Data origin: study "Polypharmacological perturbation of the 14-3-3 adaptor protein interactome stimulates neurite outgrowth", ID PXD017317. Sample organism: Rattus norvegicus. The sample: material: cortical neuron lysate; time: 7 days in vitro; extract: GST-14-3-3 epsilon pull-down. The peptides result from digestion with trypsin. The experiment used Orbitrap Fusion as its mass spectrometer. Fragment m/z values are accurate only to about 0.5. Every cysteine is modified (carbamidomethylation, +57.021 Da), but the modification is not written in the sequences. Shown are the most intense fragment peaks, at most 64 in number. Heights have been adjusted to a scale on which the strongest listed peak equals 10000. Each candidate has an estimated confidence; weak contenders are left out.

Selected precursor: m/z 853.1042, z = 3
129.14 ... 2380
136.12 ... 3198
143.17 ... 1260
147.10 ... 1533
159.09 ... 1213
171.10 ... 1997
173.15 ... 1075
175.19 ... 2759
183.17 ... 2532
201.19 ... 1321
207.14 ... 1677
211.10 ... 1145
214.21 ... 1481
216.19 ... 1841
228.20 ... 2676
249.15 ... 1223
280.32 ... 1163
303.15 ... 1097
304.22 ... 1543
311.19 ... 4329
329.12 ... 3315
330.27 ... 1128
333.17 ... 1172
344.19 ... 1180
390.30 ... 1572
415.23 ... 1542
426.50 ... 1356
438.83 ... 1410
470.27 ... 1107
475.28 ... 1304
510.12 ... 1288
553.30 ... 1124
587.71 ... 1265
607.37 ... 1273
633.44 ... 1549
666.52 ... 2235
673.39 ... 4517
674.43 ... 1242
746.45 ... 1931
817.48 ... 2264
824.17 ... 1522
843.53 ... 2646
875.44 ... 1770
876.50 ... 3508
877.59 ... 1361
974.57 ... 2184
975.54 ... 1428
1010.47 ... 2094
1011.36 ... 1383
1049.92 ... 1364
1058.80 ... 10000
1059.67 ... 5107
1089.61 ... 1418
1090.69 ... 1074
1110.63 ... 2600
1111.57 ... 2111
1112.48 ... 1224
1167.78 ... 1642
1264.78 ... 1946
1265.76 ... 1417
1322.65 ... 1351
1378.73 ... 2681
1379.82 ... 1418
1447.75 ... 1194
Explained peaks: y1 +R = 175.19; y2 +Q = 303.15; y3 +S = 390.30; y5 +PW = 673.39; y7 +GL = 843.53; y11 = 1167.78; y12 +P = 1264.78; y14 +GG = 1378.73; y16²⁺ +HM = 824.17; y20²⁺ = 1010.47; y21²⁺ +P = 1058.80; b2 +LS = 201.19; b3 +Q = 329.12; y15-H2O²⁺ = 746.45; b2-H2O = 183.17; b3-H2O = 311.19; a2 = 173.15; immonium W = 159.09; y5+i = 674.43; y12+i = 1265.76; y14+i = 1379.82
Peptide: LSQLPPTSSHMGGPPAGVGLPWSQR
Confidence: confident, 99%
Formula: C113H177N33O33S; Calculated mass: 2556.2907 Da; Explained intensity: 42%; Cleavages seen: 13 of 24; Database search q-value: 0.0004; Protein's organism: Rattus norvegicus; Measured neutral mass: 2556.291 Da; Stretches of unproven order: L1-S2, P6-S9, H10-M11, P15-V18, G19-L20, P21-W22